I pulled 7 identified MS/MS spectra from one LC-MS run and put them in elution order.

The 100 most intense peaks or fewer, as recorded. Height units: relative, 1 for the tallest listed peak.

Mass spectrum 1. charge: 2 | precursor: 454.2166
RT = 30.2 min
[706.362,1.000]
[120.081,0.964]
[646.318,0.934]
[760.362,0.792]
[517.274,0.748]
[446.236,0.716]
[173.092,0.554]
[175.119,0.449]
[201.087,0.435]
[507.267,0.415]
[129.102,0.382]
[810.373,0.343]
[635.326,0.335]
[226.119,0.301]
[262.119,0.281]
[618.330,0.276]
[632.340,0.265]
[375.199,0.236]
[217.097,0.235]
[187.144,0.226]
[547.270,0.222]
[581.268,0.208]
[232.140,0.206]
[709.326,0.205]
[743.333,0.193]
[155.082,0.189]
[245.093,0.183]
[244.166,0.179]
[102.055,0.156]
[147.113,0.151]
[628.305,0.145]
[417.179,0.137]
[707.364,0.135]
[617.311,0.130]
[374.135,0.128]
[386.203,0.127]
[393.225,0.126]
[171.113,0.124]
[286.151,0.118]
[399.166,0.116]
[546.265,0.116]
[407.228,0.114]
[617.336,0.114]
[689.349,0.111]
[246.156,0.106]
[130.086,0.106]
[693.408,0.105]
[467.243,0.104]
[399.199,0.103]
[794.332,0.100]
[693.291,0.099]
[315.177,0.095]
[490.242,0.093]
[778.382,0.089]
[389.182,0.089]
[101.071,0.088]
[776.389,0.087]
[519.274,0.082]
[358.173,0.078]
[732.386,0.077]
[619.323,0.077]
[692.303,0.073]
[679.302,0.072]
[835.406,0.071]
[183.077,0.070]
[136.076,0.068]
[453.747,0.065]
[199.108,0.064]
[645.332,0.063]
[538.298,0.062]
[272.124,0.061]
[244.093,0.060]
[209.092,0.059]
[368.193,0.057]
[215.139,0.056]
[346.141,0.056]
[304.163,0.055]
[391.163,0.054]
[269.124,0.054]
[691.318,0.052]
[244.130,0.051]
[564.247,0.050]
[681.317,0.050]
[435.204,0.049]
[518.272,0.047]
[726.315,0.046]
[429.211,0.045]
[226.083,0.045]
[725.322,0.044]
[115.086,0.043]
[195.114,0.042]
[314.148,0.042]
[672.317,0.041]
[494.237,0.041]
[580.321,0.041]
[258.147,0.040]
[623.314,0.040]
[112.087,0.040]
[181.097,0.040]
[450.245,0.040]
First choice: FNEAAAER - confident
What each peak is: 175.119 y1; 304.163 y2; 375.199 y3; 446.236 y4; 517.274 y5; 646.318 y6; 760.362 y7; 262.119 b2; 391.163 b3; 286.151 y2-H2O; 358.173 y3-NH3; 429.211 y4-NH3; 628.305 y6-H2O; 743.333 y7-NH3; 245.093 b2-NH3; 374.135 b3-NH3; 102.055 imm. E; 112.087 imm. R-NH3; 120.081 imm. F; 518.272 y5 isotope
Probable co-eluting peptide: AEAQNFAR, charge 2, m/z 453.73; its peaks: 201.087 b2; 246.156 y2; 272.124 b3; 393.225 y3; 507.267 y4; 635.326 y5; 706.362 y6; 835.406 y7

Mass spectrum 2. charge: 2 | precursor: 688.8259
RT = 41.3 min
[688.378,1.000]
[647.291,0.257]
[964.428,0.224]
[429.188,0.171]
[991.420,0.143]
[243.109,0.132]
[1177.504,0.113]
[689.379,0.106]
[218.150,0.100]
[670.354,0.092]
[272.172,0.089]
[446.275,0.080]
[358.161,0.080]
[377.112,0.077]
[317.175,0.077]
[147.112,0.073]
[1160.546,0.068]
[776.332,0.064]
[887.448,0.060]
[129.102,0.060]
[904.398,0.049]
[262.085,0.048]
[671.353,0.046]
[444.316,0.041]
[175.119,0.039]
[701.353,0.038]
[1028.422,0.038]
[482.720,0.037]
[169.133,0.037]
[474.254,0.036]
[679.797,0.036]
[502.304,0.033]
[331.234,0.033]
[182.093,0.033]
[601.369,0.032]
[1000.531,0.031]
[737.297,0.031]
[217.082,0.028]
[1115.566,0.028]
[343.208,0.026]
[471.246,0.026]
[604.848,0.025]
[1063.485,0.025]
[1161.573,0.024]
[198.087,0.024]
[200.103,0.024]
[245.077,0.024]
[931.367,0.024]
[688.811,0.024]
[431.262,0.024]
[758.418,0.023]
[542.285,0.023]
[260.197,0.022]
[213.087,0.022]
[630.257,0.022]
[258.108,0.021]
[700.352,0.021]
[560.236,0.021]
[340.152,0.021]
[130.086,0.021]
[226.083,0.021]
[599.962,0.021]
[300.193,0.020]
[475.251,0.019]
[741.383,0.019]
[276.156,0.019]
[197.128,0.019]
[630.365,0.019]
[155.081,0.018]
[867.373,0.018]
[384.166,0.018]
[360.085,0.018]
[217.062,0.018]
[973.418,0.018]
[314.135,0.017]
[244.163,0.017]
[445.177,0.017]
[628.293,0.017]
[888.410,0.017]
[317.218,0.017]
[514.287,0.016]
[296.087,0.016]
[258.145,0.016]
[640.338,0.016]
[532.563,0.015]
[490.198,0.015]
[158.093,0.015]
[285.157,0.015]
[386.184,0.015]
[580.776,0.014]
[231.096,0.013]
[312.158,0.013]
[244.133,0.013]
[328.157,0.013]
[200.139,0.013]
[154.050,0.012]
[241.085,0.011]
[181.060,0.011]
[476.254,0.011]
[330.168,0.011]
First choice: M[Oxidation]NDLEQQANVAK - confident
What each peak is: 147.112 y1; 218.150 y2; 317.218 y3; 431.262 y4; 502.304 y5; 630.365 y6; 758.418 y7; 887.448 y8; 1000.531 y9; 1115.566 y10; 262.085 b2; 377.112 b3; 490.198 b4; 129.102 y1-H2O; 130.086 y1-NH3; 200.139 y2-H2O; 300.193 y3-NH3; 741.383 y7-NH3; 198.087 b2-CH4SO; 360.085 b3-NH3

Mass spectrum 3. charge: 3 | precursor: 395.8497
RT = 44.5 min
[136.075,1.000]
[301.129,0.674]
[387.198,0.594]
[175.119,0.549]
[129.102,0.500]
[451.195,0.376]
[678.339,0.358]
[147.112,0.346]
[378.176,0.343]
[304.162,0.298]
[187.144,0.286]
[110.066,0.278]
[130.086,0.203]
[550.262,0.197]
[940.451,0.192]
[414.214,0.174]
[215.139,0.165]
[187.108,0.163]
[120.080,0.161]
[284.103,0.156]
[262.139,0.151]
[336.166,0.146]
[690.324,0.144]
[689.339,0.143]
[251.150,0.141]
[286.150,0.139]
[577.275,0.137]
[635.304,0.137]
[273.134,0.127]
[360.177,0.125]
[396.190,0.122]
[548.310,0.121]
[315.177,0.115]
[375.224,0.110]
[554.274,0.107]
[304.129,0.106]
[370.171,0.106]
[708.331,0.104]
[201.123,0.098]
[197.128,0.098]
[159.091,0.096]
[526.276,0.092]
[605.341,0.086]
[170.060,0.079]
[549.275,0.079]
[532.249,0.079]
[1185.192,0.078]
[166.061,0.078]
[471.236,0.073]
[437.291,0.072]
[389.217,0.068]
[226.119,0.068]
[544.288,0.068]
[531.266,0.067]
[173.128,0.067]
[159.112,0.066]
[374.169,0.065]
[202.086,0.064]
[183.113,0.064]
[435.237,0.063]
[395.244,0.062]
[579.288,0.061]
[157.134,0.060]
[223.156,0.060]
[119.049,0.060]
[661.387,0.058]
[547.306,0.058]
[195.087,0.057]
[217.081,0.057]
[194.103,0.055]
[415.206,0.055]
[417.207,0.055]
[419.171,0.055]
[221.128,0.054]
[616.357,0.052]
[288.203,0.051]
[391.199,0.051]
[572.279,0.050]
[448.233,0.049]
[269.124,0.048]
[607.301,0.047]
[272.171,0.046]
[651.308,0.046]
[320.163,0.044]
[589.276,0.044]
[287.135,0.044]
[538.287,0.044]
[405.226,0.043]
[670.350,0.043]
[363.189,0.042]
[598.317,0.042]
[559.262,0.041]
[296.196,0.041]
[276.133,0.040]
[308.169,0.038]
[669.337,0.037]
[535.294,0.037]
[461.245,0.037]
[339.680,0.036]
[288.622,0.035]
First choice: YHLGTYM[Oxidation]ER - confident
What each peak is: 175.119 y1; 304.162 y2; 451.195 y3; 301.129 b2; 414.214 b3; 471.236 b4; 572.279 b5; 286.150 y2-H2O; 287.135 y2-NH3; 387.198 y3-CH4SO; 550.262 y4-CH4SO; 651.308 y5-CH4SO; 708.331 y6-CH4SO; 554.274 b5-H2O; 273.134 a2; 544.288 a5; 308.169 int. HLG; 136.075 imm. Y

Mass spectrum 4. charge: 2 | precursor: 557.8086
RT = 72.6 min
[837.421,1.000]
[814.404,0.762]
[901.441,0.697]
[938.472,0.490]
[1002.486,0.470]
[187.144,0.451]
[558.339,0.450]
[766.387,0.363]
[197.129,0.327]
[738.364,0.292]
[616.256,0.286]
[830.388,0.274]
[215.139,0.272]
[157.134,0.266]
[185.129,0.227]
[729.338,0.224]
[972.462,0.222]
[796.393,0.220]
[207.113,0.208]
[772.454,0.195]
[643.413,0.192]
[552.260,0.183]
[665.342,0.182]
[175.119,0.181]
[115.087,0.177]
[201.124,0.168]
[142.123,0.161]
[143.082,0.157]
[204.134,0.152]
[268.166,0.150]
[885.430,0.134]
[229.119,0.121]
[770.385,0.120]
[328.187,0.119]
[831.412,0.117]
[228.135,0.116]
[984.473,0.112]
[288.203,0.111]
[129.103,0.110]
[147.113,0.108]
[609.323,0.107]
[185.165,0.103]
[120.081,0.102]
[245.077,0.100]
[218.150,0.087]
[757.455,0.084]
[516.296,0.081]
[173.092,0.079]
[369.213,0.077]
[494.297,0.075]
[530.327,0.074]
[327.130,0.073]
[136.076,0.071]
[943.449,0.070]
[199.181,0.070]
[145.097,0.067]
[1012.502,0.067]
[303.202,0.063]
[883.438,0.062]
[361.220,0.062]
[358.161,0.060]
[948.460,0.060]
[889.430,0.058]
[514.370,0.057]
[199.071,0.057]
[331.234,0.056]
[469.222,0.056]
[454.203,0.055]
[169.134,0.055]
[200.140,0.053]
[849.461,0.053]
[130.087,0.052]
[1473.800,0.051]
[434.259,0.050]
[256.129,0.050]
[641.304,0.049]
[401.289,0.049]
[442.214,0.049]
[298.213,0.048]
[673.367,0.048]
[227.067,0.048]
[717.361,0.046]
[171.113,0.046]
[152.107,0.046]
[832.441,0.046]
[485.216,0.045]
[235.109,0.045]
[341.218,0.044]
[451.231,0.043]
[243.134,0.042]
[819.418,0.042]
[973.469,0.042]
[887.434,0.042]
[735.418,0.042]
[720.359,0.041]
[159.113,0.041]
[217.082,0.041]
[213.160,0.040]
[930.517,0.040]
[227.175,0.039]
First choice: EDLNLNLVGK - fairly confident
What each peak is: 147.113 y1; 204.134 y2; 303.202 y3; 530.327 y5; 643.413 y6; 757.455 y7; 245.077 b2; 358.161 b3; 129.103 y1-H2O; 130.087 y1-NH3; 227.067 b2-H2O; 217.082 a2
Probable co-eluting peptide: AASFEDYLAK, charge 2, m/z 557.77; its peaks: 143.082 b2; 218.150 y2; 331.234 y3; 494.297 y4; 609.323 y5; 738.364 y6; 885.430 y7; 972.462 y8

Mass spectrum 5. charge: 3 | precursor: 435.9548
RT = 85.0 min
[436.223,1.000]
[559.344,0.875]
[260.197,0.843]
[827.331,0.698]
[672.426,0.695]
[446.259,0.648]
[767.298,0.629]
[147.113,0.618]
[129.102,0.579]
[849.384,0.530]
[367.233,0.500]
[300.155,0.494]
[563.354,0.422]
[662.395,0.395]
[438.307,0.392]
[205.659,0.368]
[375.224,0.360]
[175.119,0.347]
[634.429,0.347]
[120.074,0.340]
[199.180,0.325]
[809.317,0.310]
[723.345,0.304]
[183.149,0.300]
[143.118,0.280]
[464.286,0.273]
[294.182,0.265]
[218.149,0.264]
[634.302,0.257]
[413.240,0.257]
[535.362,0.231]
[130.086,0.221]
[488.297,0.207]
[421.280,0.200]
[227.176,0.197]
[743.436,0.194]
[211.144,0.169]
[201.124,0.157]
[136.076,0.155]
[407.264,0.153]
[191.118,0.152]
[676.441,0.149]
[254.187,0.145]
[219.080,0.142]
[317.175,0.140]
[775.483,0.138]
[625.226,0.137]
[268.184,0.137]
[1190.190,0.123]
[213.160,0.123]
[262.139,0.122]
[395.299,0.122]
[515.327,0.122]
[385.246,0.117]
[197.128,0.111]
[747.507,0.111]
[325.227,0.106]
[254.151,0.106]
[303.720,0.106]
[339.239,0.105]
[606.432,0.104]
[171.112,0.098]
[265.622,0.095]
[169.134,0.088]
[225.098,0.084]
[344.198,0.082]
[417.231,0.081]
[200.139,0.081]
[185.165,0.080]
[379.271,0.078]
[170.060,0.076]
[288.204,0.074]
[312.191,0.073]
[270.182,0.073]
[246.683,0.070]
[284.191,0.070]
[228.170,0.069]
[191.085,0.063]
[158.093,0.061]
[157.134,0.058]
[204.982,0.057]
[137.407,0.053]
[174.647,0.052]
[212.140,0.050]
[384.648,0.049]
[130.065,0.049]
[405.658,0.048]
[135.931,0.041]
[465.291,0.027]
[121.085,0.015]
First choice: VKLPPVLIADIK - confident
What each peak is: 147.113 y1; 260.197 y2; 375.224 y3; 446.259 y4; 559.344 y5; 672.426 y6; 228.170 b2; 438.307 b4; 535.362 b5; 268.184 b5(2+); 634.429 b6; 747.507 b7; 129.102 y1-H2O; 130.086 y1-NH3; 211.144 b2-NH3; 421.280 b4-NH3; 606.432 a6; 294.182 int. PPV; 300.155 int. IAD; 339.239 int. KLP; 407.264 int. LPPV; 413.240 int. LIAD

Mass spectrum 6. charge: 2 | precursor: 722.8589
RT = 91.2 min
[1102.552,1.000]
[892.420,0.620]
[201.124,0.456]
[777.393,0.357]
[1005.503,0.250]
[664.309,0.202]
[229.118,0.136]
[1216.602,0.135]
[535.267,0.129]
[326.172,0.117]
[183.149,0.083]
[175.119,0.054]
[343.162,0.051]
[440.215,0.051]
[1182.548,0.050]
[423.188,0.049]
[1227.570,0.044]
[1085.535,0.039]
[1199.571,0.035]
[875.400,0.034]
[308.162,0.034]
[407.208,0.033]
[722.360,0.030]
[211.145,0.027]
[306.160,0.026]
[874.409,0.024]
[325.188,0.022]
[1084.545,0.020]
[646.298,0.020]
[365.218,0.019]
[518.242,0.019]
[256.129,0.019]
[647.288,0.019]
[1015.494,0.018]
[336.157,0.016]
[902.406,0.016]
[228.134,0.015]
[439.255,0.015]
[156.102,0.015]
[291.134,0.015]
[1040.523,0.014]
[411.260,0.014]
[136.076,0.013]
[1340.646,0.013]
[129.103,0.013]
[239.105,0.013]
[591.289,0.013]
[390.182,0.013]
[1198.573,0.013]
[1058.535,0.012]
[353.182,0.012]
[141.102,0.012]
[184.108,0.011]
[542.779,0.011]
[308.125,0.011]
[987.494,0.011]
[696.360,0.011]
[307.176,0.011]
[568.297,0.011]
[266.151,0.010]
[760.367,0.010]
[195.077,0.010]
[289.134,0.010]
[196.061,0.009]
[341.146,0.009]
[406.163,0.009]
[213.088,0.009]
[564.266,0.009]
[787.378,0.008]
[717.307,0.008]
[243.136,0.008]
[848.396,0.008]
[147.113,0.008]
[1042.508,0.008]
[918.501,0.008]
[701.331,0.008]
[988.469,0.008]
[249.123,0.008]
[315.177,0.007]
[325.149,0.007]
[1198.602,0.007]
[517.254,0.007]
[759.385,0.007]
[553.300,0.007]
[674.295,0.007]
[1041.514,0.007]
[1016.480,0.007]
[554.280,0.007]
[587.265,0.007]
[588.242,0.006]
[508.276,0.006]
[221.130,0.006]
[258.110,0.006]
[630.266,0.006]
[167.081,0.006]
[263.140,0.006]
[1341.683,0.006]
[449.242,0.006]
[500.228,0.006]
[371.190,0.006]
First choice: DINPLDIEQTMR - confident
What each peak is: 175.119 y1; 306.160 y2; 407.208 y3; 535.267 y4; 664.309 y5; 777.393 y6; 892.420 y7; 1005.503 y8; 1102.552 y9; 1216.602 y10; 229.118 b2; 343.162 b3; 440.215 b4; 553.300 b5; 289.134 y2-NH3; 390.182 y3-NH3; 517.254 y4-H2O; 518.242 y4-NH3; 646.298 y5-H2O; 647.288 y5-NH3; 759.385 y6-H2O; 760.367 y6-NH3; 874.409 y7-H2O; 875.400 y7-NH3; 987.494 y8-H2O; 1084.545 y9-H2O; 1085.535 y9-NH3; 542.779 y9-H2O(2+); 1199.571 y10-NH3; 325.149 b3-H2O; 423.188 b4-NH3; 201.124 a2; 183.149 int. PL-CO; 211.145 int. PL; 228.134 int. IN; 243.136 int. IE; 258.110 int. EQ; 325.188 int. INP; 326.172 int. PLD; 353.182 int. IEQ-H2O; 371.190 int. IEQ; 439.255 int. PLDI; 568.297 int. PLDIE; 696.360 int. PLDIEQ

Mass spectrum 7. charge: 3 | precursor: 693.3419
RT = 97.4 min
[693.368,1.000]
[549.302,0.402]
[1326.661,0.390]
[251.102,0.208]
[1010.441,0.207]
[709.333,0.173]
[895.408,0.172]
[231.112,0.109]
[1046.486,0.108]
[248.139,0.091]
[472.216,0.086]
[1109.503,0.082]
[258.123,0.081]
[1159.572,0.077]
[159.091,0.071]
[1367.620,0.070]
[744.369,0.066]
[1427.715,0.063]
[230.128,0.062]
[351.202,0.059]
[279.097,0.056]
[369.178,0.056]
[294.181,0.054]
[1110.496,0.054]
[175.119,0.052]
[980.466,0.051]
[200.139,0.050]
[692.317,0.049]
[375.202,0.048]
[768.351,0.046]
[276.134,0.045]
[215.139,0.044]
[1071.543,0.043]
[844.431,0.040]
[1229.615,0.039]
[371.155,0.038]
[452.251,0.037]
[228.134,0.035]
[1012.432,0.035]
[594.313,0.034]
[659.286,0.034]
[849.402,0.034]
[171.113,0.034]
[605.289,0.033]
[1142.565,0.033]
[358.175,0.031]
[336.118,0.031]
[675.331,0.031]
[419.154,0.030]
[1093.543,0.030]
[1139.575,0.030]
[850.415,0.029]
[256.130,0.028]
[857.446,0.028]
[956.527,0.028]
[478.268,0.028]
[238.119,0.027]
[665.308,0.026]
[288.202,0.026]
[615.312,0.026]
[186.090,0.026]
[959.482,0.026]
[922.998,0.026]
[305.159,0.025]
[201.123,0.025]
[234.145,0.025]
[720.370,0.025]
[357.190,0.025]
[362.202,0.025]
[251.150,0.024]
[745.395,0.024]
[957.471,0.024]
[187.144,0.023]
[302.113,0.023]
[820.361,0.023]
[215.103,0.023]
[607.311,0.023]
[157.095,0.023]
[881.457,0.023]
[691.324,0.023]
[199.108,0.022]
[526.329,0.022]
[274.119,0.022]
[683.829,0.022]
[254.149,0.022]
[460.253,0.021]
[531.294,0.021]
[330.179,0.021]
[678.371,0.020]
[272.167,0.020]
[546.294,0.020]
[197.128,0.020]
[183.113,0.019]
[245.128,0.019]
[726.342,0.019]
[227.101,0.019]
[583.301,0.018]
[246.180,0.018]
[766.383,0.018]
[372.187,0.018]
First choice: DYGTLTTPSADVIHEMLSK - confident
What each peak is: 234.145 y2; 478.268 y4; 607.311 y5; 744.369 y6; 857.446 y7; 956.527 y8; 1071.543 y9; 1229.615 y11; 615.312 y11(2+); 1326.661 y12; 1427.715 y13; 279.097 b2; 336.118 b3; 849.402 b8; 460.253 y4-H2O; 419.154 b4-H2O; 251.102 a2; 238.119 int. PSA-H2O; 256.130 int. PSA; 371.155 int. PSAD

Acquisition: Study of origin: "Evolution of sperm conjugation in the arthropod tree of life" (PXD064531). The sample: organism: Cuerna striata; material: spermatostyles (pooled from several males); extract: SDS-PAGE gel slice, in-gel tryptic digest; fraction: gel slice 2. Protease for the digest: trypsin. Instrument used: Orbitrap Fusion Lumos.